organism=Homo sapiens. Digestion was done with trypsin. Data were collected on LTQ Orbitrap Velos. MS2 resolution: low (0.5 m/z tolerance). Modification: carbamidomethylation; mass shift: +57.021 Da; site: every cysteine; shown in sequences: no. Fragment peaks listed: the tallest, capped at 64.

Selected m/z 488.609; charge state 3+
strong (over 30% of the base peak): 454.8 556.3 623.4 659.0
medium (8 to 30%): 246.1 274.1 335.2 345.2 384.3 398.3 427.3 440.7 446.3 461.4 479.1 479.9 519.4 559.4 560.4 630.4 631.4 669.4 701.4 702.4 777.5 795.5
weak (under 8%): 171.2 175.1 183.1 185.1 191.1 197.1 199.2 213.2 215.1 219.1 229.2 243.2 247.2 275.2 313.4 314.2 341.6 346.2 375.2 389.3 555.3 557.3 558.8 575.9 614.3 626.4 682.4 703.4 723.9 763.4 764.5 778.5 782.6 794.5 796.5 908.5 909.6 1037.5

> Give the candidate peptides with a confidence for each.
FAER(+10.01)PALLELER(+10.01) 0.99

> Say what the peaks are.
y1	185.1
y2	314.2
y3	427.3
y4	556.3
y5	669.4
y5 2+	335.2
y6	782.6
y9 2+	558.8
y10 2+	623.4
y11 2+	659.0
b2	219.1
b6	682.4
b7	795.5
b7 2+	398.3
b8	908.5
b8 2+	454.8
b9	1037.5
b9 2+	519.4
b10 2+	575.9
b7-H2O	777.5
b7-H2O 2+	389.3
b11-H2O 2+	631.4
a2	191.1
y4 isotope	557.3
b7-H2O isotope	778.5
b7 isotope	796.5
b8 isotope	909.6

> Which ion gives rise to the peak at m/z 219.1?
Peak m/z 219.1 -> b2: the first 2 residues (FA), charge 1+.

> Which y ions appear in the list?
y1, y2, y3, y4, y5, y6, y9, y10 and y11.

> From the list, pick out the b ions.
b2, b6, b7, b8, b9 and b10.